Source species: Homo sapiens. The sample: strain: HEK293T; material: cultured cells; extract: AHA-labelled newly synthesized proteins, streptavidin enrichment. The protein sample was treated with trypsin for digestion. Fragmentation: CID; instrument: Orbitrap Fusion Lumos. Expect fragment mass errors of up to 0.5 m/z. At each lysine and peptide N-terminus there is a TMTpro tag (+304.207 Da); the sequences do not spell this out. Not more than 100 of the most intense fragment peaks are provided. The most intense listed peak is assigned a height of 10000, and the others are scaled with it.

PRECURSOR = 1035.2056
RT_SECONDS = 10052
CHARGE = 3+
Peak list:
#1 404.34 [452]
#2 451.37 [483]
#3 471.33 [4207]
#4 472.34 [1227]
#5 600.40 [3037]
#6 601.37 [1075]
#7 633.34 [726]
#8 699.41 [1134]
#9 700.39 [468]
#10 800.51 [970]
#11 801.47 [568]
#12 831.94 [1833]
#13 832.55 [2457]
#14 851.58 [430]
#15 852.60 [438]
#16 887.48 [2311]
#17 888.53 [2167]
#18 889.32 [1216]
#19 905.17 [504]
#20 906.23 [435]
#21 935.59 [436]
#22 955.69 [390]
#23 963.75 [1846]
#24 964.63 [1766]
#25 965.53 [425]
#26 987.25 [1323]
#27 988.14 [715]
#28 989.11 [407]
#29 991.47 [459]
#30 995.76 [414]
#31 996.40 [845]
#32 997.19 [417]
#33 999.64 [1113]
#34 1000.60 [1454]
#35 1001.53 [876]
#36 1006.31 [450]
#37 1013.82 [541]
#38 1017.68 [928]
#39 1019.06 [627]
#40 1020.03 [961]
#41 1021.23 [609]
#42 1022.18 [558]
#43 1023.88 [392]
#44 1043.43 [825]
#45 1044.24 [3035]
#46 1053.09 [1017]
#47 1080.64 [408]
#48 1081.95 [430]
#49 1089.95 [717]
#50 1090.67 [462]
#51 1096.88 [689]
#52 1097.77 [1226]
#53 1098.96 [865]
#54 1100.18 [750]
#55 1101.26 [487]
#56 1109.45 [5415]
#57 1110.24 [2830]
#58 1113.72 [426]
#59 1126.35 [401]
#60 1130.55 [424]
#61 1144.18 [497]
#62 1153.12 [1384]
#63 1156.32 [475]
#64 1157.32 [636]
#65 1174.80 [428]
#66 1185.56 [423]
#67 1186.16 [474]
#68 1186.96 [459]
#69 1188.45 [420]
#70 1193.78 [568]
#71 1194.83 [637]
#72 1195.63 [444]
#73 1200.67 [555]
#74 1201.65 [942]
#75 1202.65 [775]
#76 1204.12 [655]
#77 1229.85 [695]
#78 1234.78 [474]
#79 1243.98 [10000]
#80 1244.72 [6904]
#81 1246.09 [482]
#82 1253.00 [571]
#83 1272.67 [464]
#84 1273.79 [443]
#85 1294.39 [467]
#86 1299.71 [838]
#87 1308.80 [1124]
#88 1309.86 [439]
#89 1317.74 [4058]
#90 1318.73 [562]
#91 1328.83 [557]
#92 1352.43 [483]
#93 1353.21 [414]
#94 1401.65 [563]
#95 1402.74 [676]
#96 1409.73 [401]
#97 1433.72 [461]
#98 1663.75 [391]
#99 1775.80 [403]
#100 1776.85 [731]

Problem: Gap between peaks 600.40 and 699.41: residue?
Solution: The two peaks differ by 99.01; this matches valine (V), residue mass 99.07.

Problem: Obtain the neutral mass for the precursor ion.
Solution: It comes to 3102.595 Da, via (m/z − 1.00728) × 3.

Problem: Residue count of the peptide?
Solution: 25 residues long.

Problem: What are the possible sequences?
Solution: VFQSSANYAENFIQSIISTVEPAQR [99%]

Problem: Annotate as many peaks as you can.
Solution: 1243.98: b20-H2O²⁺; 1244.72: a9; 1109.45: b17²⁺; 471.33: y4; 600.40: y5; 887.48: y8; 831.94: b12²⁺; 1000.60: y9; 987.25: b15-H2O²⁺; 472.34: y4 M+1; 699.41: y6; 601.37: y5 M+1; 800.51: y7; 1201.65: b8; 1001.53: y9 M+1; 996.40: b15²⁺; 1202.65: b8 M+1; 801.47: y7 M+1; 1401.65: b10; 1328.83: y12; 1200.67: y11; 700.39: y6 M+1; 1272.67: b9; 1090.67: y19²⁺; 404.34: b1; 1273.79: b9 M+1; 1113.72: y10; 1126.35: y20²⁺

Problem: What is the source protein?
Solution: Phosphoglucomutase-1 (PGM1, P36871), residues 28 to 52.

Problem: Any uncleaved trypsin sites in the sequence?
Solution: Missed cleavages: none.

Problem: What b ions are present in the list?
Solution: b1, b8, b9, b10, b12, b15 and b17.